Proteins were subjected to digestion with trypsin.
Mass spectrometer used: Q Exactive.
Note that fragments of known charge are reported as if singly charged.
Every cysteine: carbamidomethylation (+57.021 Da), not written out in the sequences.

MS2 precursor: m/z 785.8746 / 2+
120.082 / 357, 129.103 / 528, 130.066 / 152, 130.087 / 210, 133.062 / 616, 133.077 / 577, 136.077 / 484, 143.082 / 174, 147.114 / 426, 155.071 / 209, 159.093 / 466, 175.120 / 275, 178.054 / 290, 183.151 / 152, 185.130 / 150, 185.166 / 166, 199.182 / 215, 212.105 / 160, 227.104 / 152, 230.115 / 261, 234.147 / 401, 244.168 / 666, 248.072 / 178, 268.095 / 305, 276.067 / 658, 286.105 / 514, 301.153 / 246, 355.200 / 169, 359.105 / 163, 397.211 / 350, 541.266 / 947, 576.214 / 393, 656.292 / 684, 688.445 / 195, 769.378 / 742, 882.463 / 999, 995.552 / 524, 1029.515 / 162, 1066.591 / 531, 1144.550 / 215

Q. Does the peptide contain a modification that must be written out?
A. None.

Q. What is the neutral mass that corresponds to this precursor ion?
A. Neutral mass = 2 × (m/z − 1.00728) = 1569.735 Da.

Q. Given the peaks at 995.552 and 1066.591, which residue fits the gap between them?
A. The interval measures 71.039 and matches alanine (A), residue mass 71.037.

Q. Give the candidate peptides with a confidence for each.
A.
- DCTQAILLDGSYSK	99%

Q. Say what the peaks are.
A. 882.463: y8; 541.266: y5; 769.378: y7; 656.292: y6; 276.067: b2; 1066.591: y10; 129.103: y1-H2O; 995.552: y9; 136.077: Imm-Y; 147.114: y1; 234.147: y2; 576.214: b5; 397.211: y3; 230.115: int. TQ; 301.153: int. TQA; 130.087: y1-NH3; 248.072: a2; 359.105: b3-H2O; 212.105: int. TQ-H2O; 185.130: int. AI